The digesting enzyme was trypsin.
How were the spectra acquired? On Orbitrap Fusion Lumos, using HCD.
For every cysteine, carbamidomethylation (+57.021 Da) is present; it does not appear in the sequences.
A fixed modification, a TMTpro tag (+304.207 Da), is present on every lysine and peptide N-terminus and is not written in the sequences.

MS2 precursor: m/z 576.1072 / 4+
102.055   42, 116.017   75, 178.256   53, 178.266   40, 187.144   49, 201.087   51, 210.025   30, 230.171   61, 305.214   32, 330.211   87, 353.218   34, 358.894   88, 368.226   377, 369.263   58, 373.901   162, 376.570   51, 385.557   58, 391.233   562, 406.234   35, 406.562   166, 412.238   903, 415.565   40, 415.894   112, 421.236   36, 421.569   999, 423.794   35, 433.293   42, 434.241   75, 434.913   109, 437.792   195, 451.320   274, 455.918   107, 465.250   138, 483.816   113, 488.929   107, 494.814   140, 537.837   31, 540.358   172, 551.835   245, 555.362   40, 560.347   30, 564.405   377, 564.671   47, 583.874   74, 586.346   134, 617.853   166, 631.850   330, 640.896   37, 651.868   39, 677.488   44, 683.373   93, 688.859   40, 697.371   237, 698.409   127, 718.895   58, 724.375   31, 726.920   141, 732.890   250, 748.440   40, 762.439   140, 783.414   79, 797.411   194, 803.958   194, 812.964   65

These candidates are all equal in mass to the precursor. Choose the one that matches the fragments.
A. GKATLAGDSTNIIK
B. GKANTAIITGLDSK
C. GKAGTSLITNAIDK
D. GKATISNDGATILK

Answer: D
Matched fragment ions of the b and y series: 7 for A, 3 for B, 2 for C and 12 for D.

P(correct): 98%
Fragment annotation: {"305.214": "intact tag", "433.293": "b3++", "451.320": "y1", "483.816": "b4++", "540.358": "b5++", "564.405": "y2", "583.874": "b6++", "640.896": "b7++", "677.488": "y3", "698.409": "b8++", "726.920": "b9++", "762.439": "b10++", "803.958": "b11-H2O++", "812.964": "b11++"}